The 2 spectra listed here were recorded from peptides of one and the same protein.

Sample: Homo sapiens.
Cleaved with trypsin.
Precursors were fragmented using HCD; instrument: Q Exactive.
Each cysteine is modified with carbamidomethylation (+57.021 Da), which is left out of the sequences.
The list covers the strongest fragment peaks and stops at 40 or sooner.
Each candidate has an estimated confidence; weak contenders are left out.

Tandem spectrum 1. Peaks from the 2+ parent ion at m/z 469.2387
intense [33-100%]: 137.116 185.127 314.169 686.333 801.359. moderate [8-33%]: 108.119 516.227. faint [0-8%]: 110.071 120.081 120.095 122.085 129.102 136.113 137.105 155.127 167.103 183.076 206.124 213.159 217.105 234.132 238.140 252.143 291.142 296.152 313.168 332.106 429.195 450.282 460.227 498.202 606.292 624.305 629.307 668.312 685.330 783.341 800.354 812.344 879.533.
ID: K(+8.01)DGLSDER(+10.01)
Conf.: near certain, 99%
What each peak is: y2 = 314.17 | y7 = 801.36 | y6 = 686.33 | y1 = 185.13 | y4 = 516.23 | b6 = 624.31 | b2 = 252.14 | b2-H2O = 234.13 | precursor-H2O++ = 460.23 | y7-H2O = 783.34 | y5 = 629.31 | b6-H2O = 606.29 | y3 = 429.20 | int. SDE = 332.11

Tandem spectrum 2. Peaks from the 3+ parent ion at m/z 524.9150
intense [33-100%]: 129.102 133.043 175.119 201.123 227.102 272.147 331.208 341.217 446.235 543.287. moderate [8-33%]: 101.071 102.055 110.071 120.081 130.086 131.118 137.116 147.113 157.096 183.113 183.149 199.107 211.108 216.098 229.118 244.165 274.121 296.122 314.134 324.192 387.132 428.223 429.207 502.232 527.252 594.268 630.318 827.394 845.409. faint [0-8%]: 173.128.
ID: EVLCPESQSPN(+0.98)GVR
Conf.: near certain, 99%
What each peak is: y4 = 446.24 | y3 = 331.21 | y5 = 543.29 | a2 = 201.12 | Imm-C(cam) = 133.04 | y5++ = 272.15 | int. PE = 227.10 | y1 = 175.12 | int. GV-CO = 129.10 | b2 = 229.12 | int. PE-CO = 199.11 | a1 = 102.06 | Imm-Q = 101.07 | y6 = 630.32 | int. CPE = 387.13 | int. PES = 314.13 | int. SQ = 216.10 | int. LC = 274.12 | b3-H2O = 324.19 | y8 = 845.41 | y4-NH3 = 429.21 | int. PES-H2O = 296.12 | b4 = 502.23 | b2-H2O = 211.11 | y10-H2O++ = 527.25 | int. GV = 157.10 | y4-H2O = 428.22 | y8-H2O = 827.39

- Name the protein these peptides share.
  Ribosomal RNA processing protein 1 homolog B (RRP1B, Q14684).

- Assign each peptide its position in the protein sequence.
  EVLCPESQSPNGVR (152-165), KDGLSDER (274-281).

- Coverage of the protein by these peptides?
  Residues covered: 22; residues in the protein: 758; coverage: 3%.